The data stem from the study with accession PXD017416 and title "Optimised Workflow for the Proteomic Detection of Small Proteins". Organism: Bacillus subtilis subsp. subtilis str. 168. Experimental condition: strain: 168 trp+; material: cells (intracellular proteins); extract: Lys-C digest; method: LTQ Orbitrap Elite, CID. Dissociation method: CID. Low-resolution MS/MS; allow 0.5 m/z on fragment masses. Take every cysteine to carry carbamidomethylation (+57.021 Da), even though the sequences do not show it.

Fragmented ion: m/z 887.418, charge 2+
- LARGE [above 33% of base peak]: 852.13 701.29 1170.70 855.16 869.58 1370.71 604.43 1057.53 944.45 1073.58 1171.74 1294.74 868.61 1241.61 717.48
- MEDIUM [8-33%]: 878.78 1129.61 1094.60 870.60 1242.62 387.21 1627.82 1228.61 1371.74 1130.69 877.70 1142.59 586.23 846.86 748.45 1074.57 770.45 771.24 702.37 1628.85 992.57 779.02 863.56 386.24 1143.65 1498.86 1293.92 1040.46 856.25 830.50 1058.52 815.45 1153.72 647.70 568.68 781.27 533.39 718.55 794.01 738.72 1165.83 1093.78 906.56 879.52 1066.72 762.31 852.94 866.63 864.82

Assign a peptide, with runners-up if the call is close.
1. RDNAEDNEIIAEQEK (confidence 99%)

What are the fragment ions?
386.24	b3
387.21	y3-NH3
533.39	y4
604.43	y5
701.29	b6
702.37	b6 13C
717.48	y6
718.55	y6 13C
815.45	b7
830.50	y7
878.78	parent-H2O^2
944.45	b8
1040.46	b9-NH3
1057.53	b9
1058.52	b9 13C
1073.58	y9
1074.57	y9 13C
1142.59	a10
1170.70	b10
1171.74	b10 13C
1241.61	b11
1242.62	b11 13C
1370.71	b12
1498.86	b13
1627.82	b14
1628.85	b14 13C

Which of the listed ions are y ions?
y4, y5, y6, y7 and y9.